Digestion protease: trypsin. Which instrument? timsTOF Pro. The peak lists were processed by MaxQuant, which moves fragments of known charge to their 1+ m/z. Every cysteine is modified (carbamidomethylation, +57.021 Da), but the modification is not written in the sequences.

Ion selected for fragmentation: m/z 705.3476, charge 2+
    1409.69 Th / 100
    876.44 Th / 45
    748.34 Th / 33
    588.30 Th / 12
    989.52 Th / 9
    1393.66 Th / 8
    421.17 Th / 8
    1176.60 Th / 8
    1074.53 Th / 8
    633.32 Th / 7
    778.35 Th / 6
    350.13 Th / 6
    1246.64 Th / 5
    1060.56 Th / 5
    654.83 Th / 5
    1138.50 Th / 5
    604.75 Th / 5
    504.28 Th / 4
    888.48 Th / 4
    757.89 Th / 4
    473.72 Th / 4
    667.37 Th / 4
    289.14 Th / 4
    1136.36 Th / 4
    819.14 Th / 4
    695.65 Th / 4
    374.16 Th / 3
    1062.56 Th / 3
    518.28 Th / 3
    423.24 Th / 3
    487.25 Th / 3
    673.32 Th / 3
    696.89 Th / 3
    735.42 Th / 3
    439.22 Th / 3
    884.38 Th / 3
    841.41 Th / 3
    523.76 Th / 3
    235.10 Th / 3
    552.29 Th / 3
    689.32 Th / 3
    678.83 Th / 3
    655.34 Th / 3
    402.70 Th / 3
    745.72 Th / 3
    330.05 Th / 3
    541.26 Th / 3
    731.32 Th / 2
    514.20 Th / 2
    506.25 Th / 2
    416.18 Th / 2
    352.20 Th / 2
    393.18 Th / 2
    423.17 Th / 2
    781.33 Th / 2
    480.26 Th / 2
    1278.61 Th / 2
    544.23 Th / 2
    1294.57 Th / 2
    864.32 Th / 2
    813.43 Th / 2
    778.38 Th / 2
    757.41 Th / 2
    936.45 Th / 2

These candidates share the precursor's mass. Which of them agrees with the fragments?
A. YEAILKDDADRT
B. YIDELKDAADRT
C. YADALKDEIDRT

Answer C: YADALKDEIDRT. Compare the matched b and y ions: 1 for A, 2 for B and 11 for C.

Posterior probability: 99%
Peak assignments:
- b2, 235.10
- b3, 350.13
- y3-NH3, 374.16
- a4, 393.18
- b4, 421.17
- y4-NH3, 487.25
- y4, 504.28
- y10^2, 588.30
- y5, 633.32
- y6-NH3, 731.32
- y6, 748.34
- y7, 876.44
- y8, 989.52
- y9, 1060.56
- y11, 1246.64
- prec, 1409.69